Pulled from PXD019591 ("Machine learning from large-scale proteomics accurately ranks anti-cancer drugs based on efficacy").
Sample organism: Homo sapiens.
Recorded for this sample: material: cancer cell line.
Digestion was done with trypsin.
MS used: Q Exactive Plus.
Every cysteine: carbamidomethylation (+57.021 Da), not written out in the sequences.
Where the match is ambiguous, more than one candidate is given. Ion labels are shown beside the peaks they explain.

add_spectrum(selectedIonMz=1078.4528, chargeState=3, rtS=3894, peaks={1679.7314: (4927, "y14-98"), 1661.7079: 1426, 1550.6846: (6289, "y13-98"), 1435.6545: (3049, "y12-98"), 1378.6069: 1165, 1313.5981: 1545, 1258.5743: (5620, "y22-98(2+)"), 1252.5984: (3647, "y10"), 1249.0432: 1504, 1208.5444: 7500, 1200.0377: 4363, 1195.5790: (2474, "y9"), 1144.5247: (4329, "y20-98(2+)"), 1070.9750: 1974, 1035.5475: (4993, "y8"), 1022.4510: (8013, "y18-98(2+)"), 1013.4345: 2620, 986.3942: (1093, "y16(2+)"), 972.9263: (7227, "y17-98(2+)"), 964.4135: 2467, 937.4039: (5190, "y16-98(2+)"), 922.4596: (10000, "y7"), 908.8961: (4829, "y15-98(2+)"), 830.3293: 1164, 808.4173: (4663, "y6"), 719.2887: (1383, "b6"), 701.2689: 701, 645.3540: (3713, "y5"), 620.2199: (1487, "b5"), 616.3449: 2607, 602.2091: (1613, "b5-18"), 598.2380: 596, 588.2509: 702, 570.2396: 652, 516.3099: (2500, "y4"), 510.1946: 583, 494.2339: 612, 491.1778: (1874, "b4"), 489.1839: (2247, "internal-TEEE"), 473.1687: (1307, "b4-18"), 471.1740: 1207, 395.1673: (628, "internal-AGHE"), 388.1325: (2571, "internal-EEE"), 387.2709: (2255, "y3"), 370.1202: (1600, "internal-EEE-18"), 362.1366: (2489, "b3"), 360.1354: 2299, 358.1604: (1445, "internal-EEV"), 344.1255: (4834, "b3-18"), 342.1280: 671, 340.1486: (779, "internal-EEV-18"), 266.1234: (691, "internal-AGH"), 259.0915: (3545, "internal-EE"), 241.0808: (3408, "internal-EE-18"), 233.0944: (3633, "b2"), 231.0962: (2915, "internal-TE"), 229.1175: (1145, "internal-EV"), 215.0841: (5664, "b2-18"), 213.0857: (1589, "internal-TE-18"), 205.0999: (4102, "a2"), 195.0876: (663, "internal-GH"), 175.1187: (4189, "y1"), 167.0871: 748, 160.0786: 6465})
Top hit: MTEEEVEMLVAGHEDS(ph)NGCINYEELVR - confident, 99%
PTMs: phosphorylation on S16; Molecular formula: C130H206N35O53PS3; Precursor mass error: -1.1 ppm; Matched intensity: 76%; Bond coverage: 15 of 26; Residues whose order the peaks leave open: M1-T2, E7-A11, G12-N17, L25-V26